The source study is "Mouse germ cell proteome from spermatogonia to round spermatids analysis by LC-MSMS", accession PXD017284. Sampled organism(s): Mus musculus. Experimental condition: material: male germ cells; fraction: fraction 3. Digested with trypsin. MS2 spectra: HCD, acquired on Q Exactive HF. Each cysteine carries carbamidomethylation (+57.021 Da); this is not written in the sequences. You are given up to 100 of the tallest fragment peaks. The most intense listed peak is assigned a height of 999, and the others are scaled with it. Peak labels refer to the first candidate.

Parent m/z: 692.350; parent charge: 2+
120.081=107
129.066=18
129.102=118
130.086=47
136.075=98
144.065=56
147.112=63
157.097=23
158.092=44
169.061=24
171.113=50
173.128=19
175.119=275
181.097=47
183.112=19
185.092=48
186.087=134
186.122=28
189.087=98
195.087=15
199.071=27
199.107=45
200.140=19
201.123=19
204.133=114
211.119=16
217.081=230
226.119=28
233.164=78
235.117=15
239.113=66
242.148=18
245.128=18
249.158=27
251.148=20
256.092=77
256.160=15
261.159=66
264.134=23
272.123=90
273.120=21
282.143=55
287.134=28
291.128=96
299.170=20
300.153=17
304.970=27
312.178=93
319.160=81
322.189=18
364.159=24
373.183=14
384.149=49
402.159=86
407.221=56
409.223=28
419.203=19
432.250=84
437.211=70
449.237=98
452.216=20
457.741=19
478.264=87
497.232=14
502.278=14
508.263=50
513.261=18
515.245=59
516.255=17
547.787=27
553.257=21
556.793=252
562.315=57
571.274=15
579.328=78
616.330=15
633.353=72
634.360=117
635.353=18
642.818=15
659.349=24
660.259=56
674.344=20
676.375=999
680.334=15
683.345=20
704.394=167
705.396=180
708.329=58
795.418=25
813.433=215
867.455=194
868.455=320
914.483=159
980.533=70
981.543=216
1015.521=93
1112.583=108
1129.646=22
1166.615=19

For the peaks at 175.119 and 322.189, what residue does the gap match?
Difference 147.070, in line with phenylalanine (F) (residue mass 147.068).

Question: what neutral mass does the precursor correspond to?
First m/z − 1.00728, then × 2: 1382.685 Da.

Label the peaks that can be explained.
y1 = 175.119; y2 = 322.189; y5 = 579.328; y6 = 676.375; y7 = 813.433; y7(2+) = 407.221; y8 = 914.483; y8(2+) = 457.741; y9 = 1015.521; y9(2+) = 508.263; y10 = 1112.583; y10(2+) = 556.793; y12(2+) = 642.818; b2 = 157.097; b3 = 272.123; b6 = 571.274; b7 = 708.329; y1-17 = 158.092; y6-17 = 659.349; y7-18 = 795.418; y8-17(2+) = 449.237; y10-18(2+) = 547.787; b5-18 = 452.216; b6-18 = 553.257; a2 = 129.102; a7 = 680.334; precursor-18(2+) = 683.345; int. PT-28 = 171.113; int. SL-28 = 173.128; int. PT-18 = 181.097; int. SL-18 = 183.112; int. PT = 199.107; int. SL = 201.123; int. TH-28 = 211.119; int. LF-28 = 233.164; int. HP = 235.117; int. TH = 239.113; int. LF = 261.159; int. PTT-18 = 282.143; int. PTT = 300.153; int. PTTH = 437.211; Imm-F = 120.081

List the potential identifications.
VGDPTTHPGSLFR 99%
Probably mixed in: DTGQLYAALHHR (2+), giving b2 = 217.081; y2 = 312.178; b4 = 402.159; b5 = 515.245; y4 = 562.315; y5 = 633.353; y6 = 704.394; y7 = 867.455; y8 = 980.533